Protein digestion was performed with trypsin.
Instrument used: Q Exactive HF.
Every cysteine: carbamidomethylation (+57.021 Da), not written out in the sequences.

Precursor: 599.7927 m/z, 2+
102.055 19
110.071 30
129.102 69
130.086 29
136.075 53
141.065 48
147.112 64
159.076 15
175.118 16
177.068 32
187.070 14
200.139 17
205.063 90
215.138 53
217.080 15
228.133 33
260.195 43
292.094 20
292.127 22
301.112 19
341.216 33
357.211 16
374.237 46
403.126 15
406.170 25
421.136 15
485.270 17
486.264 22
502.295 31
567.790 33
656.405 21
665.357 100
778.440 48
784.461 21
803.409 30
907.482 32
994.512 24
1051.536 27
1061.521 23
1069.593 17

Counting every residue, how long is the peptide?
The peptide is 10 residues long.

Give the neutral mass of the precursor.
Evaluating 2 × (m/z − 1.00728) gives 1197.571 Da.

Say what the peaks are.
* 147.11 = y1+
* 260.20 = y2+
* 374.24 = y3+
* 502.30 = y4+
* 665.36 = y5+
* 778.44 = y6+
* 907.48 = y7+
* 994.51 = y8+
* 1051.54 = y9+
* 205.06 = b2+
* 292.09 = b3+
* 421.14 = b4+
* 129.10 = y1-H2O+
* 130.09 = y1-NH3+
* 357.21 = y3-NH3+
* 485.27 = y4-NH3+
* 141.07 = b2-CH4SO+
* 403.13 = b4-H2O+
* 177.07 = a2+
* 567.79 = precursor-CH4SO++
* 200.14 = internal-NL-CO
* 217.08 = internal-SE
* 228.13 = internal-NL
* 292.13 = internal-YQ
* 406.17 = internal-YQN
* 102.06 = immonium E
* 136.08 = immonium Y

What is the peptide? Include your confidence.
M[Oxidation]GSEIYQNLK
Assignment confidence: 0.99

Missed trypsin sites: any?
No.

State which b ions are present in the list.
b2, b3 and b4.

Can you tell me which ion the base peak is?
The m/z 665.357 peak is y5+, meaning the last 5 residues (YQNLK), charge 1+.